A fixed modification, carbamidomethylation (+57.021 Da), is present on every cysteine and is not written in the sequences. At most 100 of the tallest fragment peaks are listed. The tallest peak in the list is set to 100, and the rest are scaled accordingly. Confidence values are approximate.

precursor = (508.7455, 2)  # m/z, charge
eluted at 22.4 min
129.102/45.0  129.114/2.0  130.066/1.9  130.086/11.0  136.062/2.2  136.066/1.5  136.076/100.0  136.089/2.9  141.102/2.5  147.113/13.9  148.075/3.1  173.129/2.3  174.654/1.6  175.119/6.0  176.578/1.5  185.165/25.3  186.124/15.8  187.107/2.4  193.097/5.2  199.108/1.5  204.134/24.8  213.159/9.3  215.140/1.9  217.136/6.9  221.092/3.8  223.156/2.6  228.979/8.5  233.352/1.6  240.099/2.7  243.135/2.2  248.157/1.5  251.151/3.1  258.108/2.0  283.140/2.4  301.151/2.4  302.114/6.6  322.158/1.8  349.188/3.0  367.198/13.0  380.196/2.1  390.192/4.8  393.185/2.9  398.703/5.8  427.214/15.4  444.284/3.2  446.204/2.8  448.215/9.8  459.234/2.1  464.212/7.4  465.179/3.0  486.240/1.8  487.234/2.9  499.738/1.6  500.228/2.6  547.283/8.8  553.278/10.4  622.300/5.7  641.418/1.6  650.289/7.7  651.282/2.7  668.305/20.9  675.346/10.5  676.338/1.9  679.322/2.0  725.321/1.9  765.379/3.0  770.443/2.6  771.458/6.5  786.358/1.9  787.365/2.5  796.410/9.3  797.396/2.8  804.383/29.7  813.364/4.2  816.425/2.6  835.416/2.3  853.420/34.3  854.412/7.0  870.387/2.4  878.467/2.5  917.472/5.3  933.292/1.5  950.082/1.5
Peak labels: y1 +K 147.113; y2 +G 204.134; y3 +Y 367.198; y4 +W 553.278; y5 +D 668.305; y6^2+ +K 398.703; y7 +G 853.420; y7^2+ 427.214; b2 +YG 221.092; b3 +K 349.188; b4 +D 464.212; b5 +W 650.289; b6 +Y 813.364; b7 +G 870.387; y1-H2O 129.102; y1-NH3 130.086; y2-H2O 186.124; y2-NH3 187.107; y5-NH3 651.282; y6-NH3^2+ 390.192; y7-H2O 835.416; b4-H2O 446.204; a2 193.097; a5 622.300; p-H2O^2+ 499.738; p-NH3^2+ 500.228; int(GKD) 301.151; int(DW) 302.114; int(DWY) 465.179; int(GKDW) 487.234; Y immonium 136.076
Proposed peptide: YGKDWYGK - 99%
Elemental formula: C49H65N11O13
Calculated mass: 1015.4763 Da
Error: +0.1 ppm
Matched intensity: 63%
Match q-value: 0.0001
Order not fixed by the main ion series: none

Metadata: Sample details: organism: Metallosphaera javensis; material: whole cells; treatment: none (host monoculture). The proteins were cleaved with trypsin. Fragmentation by HCD; spectra measured on Orbitrap Exploris 480.